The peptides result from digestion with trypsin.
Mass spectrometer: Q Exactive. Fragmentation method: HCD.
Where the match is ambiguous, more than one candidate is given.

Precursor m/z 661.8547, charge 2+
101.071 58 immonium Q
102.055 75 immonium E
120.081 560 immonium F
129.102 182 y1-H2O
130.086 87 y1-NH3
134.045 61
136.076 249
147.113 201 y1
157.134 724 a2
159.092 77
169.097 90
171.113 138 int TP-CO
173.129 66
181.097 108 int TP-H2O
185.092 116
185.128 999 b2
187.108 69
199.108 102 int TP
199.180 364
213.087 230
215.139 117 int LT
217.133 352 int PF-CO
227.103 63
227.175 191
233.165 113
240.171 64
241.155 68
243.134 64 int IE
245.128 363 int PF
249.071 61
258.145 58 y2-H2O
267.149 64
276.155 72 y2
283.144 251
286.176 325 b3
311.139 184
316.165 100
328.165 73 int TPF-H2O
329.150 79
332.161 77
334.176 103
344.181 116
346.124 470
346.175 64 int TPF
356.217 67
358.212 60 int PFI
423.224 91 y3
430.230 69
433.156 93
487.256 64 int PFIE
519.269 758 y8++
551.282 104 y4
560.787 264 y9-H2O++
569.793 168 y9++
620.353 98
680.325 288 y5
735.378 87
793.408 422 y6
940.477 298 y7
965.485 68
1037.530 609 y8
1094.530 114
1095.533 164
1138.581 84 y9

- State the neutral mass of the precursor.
  (m/z − 1.00728) × 2 = 1321.695 Da.

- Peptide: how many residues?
  Residues: 11.

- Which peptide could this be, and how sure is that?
  ALTPFIEQFEK
Reliability: 99%
Other candidates: none in contention

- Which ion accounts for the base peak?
  At m/z 185.128 the ion is b2, which denotes the first 2 residues (AL), charge 1+.